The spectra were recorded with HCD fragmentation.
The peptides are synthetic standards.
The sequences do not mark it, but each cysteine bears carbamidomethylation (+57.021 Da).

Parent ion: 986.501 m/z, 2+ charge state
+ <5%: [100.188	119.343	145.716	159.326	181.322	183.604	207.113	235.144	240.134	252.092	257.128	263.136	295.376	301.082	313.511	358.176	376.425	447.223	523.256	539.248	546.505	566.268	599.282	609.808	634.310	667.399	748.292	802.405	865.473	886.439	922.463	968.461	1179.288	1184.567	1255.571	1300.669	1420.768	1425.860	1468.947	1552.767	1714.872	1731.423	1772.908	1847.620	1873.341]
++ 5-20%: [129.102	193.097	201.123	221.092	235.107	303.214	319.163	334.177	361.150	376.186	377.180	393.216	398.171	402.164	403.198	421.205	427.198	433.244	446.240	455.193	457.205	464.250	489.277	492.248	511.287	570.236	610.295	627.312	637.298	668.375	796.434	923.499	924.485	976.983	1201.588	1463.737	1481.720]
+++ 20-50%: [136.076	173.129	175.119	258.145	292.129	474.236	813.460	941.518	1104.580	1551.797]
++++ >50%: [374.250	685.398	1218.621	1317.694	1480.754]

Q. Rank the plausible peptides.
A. {"SLGYAYVNYQQPVDAKR": 0.99}

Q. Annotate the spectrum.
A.
mz,ion
175.119,y1
303.214,y2
374.250,y3
489.277,y4
685.398,y6
813.460,y7
941.518,y8
1104.580,y9
1218.621,y10
609.808,y10++
1317.694,y11
1480.754,y12
1551.797,y13
1714.872,y14
886.439,y15++
201.123,b2
258.145,b3
421.205,b4
492.248,b5
668.375,y6-NH3
796.434,y7-NH3
923.499,y8-H2O
924.485,y8-NH3
1201.588,y10-NH3
1300.669,y11-NH3
1463.737,y12-NH3
240.134,b3-H2O
403.198,b4-H2O
474.236,b5-H2O
637.298,b6-H2O
173.129,a2
393.216,a4
464.250,a5
193.097,int. GY-CO
207.113,int. YA-CO
221.092,int. GY
235.107,int. YA
292.129,int. YQ
334.177,int. LGY
377.180,int. YVN
398.171,int. YAY
455.193,int. GYAY
511.287,int. PVDAK
136.076,Imm-Y